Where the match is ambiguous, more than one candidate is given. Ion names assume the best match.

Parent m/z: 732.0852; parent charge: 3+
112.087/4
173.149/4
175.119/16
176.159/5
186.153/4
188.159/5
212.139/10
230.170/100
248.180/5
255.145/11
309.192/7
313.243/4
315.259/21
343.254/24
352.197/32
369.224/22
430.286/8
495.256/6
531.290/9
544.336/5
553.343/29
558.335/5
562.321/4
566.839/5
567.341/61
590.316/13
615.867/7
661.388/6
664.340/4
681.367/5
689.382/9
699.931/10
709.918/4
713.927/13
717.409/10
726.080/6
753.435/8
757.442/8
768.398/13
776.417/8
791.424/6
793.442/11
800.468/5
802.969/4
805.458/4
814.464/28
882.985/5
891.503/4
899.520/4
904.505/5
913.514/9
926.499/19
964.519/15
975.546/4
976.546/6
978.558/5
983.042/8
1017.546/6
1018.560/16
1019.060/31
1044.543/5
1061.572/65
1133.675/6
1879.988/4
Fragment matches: y1+ at 175.12, y3+ at 369.22, y6+ at 681.37, y7+ at 768.40, y9+ at 964.52, y10+ at 1061.57, y10++ at 531.29, y11++ at 709.92, y12++ at 753.44, y13++ at 802.97, y14++ at 882.99, y15++ at 926.50, b1+ at 343.25, b2+ at 430.29, b3+ at 590.32, b4+ at 689.38, b5+ at 776.42, b6+ at 1133.68, b6++ at 567.34, b7++ at 615.87, b9++ at 713.93, b10++ at 757.44, b11++ at 814.46, b13++ at 913.51, y2-NH3+ at 255.15, y3-NH3+ at 352.20, y6-NH3+ at 664.34, y10-NH3+ at 1044.54, b6-H2O++ at 558.34, b11-H2O++ at 805.46, b13-H2O++ at 904.51, a1+ at 315.26, a3+ at 562.32, a4+ at 661.39, precursor-H2O+++ at 726.08, int PPVSN at 495.26, immonium R-NH3 at 112.09, tag ion at 230.17
Top candidate: (+229.16)-ISC(+57.02)VSK(+229.16)PPVSNPTPPR
Est. probability: 99%
PTMs: a TMT 6/10/11-plex tag on the N-terminus, carbamidomethylation on C3 and a TMT 6/10/11-plex tag on K6
Chemical formula: C91[13C]8H166N24[15N]2O27S
Calculated monoisotopic mass: 2193.2346 Da
Backbone bonds with an ion: 12 of 15
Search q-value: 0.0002
Source protein: Dual specificity mitogen-activated protein kinase kinase 3 (Map2k3, O09110)
Residues: 27-42
Organism: Mus musculus
Order not shown by the fragments: P8-V9, P12-T13

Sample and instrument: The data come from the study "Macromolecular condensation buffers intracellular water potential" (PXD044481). The sample material stems from Mus musculus. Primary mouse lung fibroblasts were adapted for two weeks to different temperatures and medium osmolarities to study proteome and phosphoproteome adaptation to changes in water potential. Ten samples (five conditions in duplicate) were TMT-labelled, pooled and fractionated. Protein digestion was performed with trypsin. These are HCD spectra acquired on Q Exactive.